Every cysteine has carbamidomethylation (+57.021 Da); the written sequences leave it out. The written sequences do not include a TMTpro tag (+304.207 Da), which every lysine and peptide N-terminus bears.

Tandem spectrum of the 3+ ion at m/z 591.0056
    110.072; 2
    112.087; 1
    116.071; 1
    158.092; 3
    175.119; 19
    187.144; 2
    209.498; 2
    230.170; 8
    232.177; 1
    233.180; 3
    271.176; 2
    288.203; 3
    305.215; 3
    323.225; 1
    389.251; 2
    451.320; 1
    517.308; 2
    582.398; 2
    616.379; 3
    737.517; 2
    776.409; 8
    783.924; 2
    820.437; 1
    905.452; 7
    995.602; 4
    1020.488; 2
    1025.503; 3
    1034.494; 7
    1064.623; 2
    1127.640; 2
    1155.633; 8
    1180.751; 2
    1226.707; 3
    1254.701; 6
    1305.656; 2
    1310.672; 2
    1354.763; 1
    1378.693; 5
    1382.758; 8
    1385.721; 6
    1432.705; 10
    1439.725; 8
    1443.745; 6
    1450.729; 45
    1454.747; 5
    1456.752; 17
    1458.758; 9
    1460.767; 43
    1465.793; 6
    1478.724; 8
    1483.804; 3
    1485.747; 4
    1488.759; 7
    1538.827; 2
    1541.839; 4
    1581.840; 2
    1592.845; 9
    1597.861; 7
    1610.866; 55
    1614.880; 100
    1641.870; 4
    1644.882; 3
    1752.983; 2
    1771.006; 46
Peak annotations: 175.12 -> y1 +R; 288.20 -> y2 +I; 389.25 -> y3 +T; 517.31 -> y4 +Q; 616.38 -> y5 +V; 776.41 -> y6 +C; 905.45 -> y7 +E; 1034.49 -> y8 +E; 737.52 -> b1 +K; 995.60 -> b3 +EE; 1155.63 -> b4 +C; 1254.70 -> b5 +V; 1382.76 -> b6 +Q; 1483.80 -> b7 +T; 158.09 -> y1-NH3; 271.18 -> y2-NH3; 1465.79 -> b7-H2O; 1127.64 -> a4; 1226.71 -> a5; 1354.76 -> a6; 1771.01 -> parent; 112.09 -> imm. R-NH3; 305.22 -> tag ion
Peptide call: KEECVQTIR
Certainty: confident, 99%
Other candidates: -
Chemical formula: C63[13C]14H133N17[15N]4O23S
Theoretical neutral mass: 1769.9955 Da
Error: -0.3 ppm
Share of listed intensity explained: 27%
Bonds covered: 8 of 8
Protein's organism: Python bivittatus
Neutral mass: 1769.995 Da
Order taken from the database: none

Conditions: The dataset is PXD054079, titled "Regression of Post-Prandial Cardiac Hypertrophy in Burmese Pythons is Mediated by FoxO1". The sample was sourced from Python bivittatus. Conditions of this sample: material: heart ventricle tissue; mixed: pooled feeding timepoints (TMT multiplex). The proteins were cleaved with trypsin. Instrument: Q Exactive HF-X. Peaks come from MaxQuant's processed lists, in which most multiply charged fragments are given as 1+.